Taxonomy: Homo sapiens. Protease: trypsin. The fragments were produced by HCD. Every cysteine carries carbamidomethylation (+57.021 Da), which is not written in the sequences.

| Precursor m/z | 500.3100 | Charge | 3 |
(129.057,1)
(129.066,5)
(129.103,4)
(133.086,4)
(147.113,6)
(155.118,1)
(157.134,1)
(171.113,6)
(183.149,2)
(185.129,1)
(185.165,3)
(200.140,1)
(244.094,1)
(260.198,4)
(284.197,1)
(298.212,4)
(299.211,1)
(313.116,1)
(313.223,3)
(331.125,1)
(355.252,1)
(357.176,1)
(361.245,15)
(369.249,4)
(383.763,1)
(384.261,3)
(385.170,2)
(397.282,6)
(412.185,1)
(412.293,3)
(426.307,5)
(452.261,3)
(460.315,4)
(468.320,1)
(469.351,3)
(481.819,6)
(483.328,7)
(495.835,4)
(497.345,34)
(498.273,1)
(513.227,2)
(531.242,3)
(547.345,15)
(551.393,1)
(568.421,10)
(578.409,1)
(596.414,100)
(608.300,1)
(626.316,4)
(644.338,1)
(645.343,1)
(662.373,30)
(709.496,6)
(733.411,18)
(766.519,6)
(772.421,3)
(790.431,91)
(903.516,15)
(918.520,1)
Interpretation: KALLAVIGADSVTLK (confidence 90%)
Mods: none
Molecular formula: C68H123N17O20
Monoisotopic mass: 1497.9130 Da
Share of listed intensity explained: 88%
Backbone bonds with an ion: 13 of 14
Protein match: U3 small nucleolar RNA-associated protein 6 homolog (UTP6, Q9NYH9)
Precursor neutral mass: 1497.908 Da
Order not shown by the fragments: K1-A2
Fragment annotation:
- int GA, 129.066
- y1-18, 129.103
- y1, 147.113
- int AL-28, 157.134
- int AV, 171.113
- int AL, 185.129
- b2, 200.140
- int GAD, 244.094
- y2, 260.198
- int LAV, 284.197
- int ALL, 298.212
- b3, 313.223
- int GADS, 331.125
- b7(2+), 355.252
- int IGAD, 357.176
- y3, 361.245
- int ALLA, 369.249
- b8(2+), 383.763
- int LLAV, 397.282
- b4, 426.307
- y9(2+), 452.261
- y4, 460.315
- a5, 469.351
- b5, 497.345
- y5, 547.345
- a6, 568.421
- b6, 596.414
- y6-17, 645.343
- y6, 662.373
- b7, 709.496
- y7, 733.411
- b8, 766.519
- y8-18, 772.421
- y8, 790.431
- y9, 903.516